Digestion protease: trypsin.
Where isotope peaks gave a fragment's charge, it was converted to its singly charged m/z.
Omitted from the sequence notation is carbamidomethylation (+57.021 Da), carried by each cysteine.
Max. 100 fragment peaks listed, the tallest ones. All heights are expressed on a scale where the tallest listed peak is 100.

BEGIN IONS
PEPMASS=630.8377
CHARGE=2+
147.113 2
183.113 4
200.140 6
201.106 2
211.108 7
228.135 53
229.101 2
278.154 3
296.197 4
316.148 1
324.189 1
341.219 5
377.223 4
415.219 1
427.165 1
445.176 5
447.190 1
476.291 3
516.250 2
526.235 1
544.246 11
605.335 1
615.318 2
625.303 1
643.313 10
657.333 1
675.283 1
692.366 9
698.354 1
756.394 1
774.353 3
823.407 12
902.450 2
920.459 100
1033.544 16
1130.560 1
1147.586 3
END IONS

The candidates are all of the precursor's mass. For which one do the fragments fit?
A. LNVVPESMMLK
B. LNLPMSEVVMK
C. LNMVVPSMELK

The answer is B. The b and y ions that match come to 4 for A, 12 for B and 4 for C.

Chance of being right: 0.99
Fragment ions:
y1: 147.113
a2: 200.140
int PM-CO: 201.106
b2-NH3: 211.108
b2: 228.135
int PM: 229.101
y2: 278.154
int SEV: 316.148
b3-NH3: 324.189
b3: 341.219
y3: 377.223
int SEVV: 415.219
int PMSE: 445.176
int MSEV: 447.190
y4: 476.291
int PMSEV: 544.246
y5: 605.335
int PMSEVV: 643.313
y6: 692.366
y7: 823.407
y8-H2O: 902.450
y8: 920.459
y9: 1033.544
y10-NH3: 1130.560
y10: 1147.586